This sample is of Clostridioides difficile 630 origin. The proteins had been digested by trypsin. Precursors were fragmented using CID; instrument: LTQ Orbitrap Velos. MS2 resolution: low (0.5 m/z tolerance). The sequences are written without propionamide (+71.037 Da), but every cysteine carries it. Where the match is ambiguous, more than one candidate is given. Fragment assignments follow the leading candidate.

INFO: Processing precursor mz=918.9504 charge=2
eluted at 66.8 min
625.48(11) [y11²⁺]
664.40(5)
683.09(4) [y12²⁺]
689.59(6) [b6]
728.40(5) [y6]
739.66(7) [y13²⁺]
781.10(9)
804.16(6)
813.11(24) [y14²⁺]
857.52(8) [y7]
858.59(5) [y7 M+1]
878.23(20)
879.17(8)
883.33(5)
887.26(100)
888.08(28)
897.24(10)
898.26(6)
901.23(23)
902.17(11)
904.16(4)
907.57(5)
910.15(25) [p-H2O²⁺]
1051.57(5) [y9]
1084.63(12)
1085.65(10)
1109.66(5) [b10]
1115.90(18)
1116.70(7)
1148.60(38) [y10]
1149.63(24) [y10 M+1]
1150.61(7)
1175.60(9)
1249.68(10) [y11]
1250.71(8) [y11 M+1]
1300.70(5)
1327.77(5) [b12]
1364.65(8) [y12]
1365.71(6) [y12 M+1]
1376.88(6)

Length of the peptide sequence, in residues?
16 residues in total.

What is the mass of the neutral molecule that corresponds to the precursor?
From (m/z − 1.00728) × 2 we get 1835.886 Da.

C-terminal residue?
R, arginine.

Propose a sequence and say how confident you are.
IVFLDTPGHEAFTSM(ox)R
How sure: confident

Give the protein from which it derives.
Translation initiation factor IF-2 (infB, Q18BH4), residues 197 to 212.

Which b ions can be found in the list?
b6, b10 and b12.